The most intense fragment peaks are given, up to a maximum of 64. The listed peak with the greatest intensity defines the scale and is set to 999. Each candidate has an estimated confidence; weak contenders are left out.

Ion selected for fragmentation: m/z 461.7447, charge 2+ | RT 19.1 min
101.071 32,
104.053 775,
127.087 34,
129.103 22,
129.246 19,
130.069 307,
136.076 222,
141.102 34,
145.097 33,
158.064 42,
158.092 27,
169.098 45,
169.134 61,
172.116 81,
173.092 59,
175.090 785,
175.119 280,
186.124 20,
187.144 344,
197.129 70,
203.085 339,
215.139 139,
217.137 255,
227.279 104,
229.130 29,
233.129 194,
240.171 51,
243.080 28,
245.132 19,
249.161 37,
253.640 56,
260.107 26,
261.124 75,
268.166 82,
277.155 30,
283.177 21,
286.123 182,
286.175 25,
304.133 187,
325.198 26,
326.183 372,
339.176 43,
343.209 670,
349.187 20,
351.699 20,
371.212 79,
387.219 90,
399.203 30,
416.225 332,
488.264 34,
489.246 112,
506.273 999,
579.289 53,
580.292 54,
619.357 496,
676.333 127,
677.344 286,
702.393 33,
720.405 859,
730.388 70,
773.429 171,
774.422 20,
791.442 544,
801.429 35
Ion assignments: 175.119 (y1 +R), 343.209 (y3 +PA), 506.273 (y4 +Y), 253.640 (y4++), 619.357 (y5 +L), 720.405 (y6 +T), 791.442 (y7 +A), 203.085 (b2 +MA), 304.133 (b3 +T), 158.092 (y1-NH3), 229.130 (y2-NH3), 325.198 (y3-H2O), 326.183 (y3-NH3), 488.264 (y4-H2O), 489.246 (y4-NH3), 702.393 (y6-H2O), 351.699 (y6-H2O++), 773.429 (y7-H2O), 774.422 (y7-NH3), 387.219 (y7-H2O++), 286.123 (b3-H2O), 399.203 (b4-H2O), 175.090 (a2), 141.102 (internal-PA-CO), 145.097 (internal-AT-CO), 169.098 (internal-PA), 173.092 (internal-AT), 187.144 (internal-TL-CO), 197.129 (internal-TL-H2O), 215.139 (internal-TL), 233.129 (internal-YP-CO), 249.161 (internal-LY-CO), 261.124 (internal-YP), 268.166 (internal-ATL-H2O), 277.155 (internal-LY), 286.175 (internal-ATL), 104.053 (M immonium), 136.076 (Y immonium)
Top candidate: MATLYPAR (99%)
Mods: none | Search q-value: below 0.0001 | Order taken from the database: P6-A7

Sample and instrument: Enzyme used for proteolysis: trypsin. Peptide fragmentation: HCD.